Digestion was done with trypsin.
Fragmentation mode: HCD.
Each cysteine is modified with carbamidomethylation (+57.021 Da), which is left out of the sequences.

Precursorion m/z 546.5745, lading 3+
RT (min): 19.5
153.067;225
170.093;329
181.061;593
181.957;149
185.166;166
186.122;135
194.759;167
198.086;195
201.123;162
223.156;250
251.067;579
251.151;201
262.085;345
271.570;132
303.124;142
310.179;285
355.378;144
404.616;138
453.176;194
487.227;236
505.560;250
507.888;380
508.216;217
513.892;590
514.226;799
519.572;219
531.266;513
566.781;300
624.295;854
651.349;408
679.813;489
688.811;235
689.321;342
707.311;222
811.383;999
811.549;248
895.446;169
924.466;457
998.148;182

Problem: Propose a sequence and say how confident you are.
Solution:
- NM[+15.9949]EDAHICYNNLK, confident, 99%

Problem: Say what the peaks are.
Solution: y5 = 651.349 | y6 +C = 811.383 | y7 +I = 924.466 | y8 2+ +H = 531.266 | y9 2+ +A = 566.781 | y10 2+ +D = 624.295 | y11 2+ +E = 688.811 | b2 +NM[+15.9949] = 262.085 | y11-H2O 2+ = 679.813 | b2-CH4SO = 198.086 | int(EDAH) = 453.176